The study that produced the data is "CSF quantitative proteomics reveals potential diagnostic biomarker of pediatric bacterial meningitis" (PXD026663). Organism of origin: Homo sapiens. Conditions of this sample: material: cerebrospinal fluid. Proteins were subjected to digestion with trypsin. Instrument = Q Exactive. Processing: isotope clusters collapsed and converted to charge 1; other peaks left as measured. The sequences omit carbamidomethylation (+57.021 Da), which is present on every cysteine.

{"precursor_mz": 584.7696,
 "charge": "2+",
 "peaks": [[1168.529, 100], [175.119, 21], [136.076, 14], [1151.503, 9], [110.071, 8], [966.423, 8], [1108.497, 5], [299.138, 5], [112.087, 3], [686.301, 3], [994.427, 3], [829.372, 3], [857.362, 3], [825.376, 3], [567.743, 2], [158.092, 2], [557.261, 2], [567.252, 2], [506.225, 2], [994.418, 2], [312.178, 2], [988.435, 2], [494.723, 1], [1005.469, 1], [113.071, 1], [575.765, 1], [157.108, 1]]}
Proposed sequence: YYRENMHR
How sure: near certain, 99%
Elemental formula: C50H73N17O14S
Share of listed intensity explained: 87%
Precursor neutral mass: 1167.525 Da
Ions assigned: Imm-H = 110.071, Imm-R-NH3 = 112.087, Imm-Y = 136.076, y1-H2O+ = 157.108, y1-NH3+ = 158.092, y1+ = 175.119, a2+ = 299.138, y2+ = 312.178, y7-NH3++ = 494.723, y4+ = 557.261, prec-H2O++ = 575.765, y5+ = 686.301, y6-NH3+ = 825.376, b6+ = 857.362, a7+ = 966.423, y7-NH3+ = 988.435, b7+ = 994.418, y7+ = 1005.469, prec+ = 1168.529